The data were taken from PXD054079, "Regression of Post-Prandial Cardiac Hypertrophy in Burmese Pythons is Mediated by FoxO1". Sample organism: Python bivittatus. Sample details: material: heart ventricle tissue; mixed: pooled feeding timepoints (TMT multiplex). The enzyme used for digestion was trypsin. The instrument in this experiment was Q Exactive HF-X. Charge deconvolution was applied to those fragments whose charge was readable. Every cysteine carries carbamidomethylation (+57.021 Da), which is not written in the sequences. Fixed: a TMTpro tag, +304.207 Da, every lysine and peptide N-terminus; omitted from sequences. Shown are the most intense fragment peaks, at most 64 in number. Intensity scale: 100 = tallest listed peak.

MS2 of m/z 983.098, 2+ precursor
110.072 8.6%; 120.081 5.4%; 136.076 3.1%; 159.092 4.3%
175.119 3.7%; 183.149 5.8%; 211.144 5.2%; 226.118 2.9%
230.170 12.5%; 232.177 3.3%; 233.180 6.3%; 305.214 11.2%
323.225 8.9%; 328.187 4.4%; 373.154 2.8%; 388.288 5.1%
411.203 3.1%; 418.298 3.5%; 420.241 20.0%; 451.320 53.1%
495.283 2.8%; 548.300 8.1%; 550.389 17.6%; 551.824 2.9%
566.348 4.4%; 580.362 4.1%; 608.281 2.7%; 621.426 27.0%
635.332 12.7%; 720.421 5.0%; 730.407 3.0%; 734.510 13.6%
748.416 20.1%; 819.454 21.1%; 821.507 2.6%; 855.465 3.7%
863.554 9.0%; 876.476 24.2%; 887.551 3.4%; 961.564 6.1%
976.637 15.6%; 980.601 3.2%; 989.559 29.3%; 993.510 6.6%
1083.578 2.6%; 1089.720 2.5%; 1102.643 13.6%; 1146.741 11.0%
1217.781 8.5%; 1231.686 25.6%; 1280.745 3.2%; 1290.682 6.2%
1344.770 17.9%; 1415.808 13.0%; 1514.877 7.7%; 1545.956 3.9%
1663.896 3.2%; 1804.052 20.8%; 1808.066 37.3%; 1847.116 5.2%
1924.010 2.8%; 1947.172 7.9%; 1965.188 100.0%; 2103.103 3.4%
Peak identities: {"305.214": "cleaved tag", "420.241": "b1", "451.320": "y1", "548.300": "b2", "550.389": "y2", "621.426": "y3", "635.332": "b3", "720.421": "a4", "730.407": "b4-H2O", "734.510": "y4", "748.416": "b4", "819.454": "b5", "863.554": "y5", "876.476": "b6", "961.564": "a7", "976.637": "y6", "989.559": "b7", "1089.720": "y7", "1102.643": "b8", "1146.741": "y8", "1217.781": "y9", "1231.686": "b9", "1344.770": "b10", "1415.808": "b11", "1514.877": "b12", "1545.956": "y12", "1965.188": "precursor"}
Suggested sequence: DQSLAGILEIAVK
Certainty: very strong, 99%
Chemical formula: C76[13C]14H155N17[15N]4O26
Bonds covered: 12 of 12
Taxon: Python bivittatus
Neutral mass: 1964.181 Da
Residues the ladder does not order: none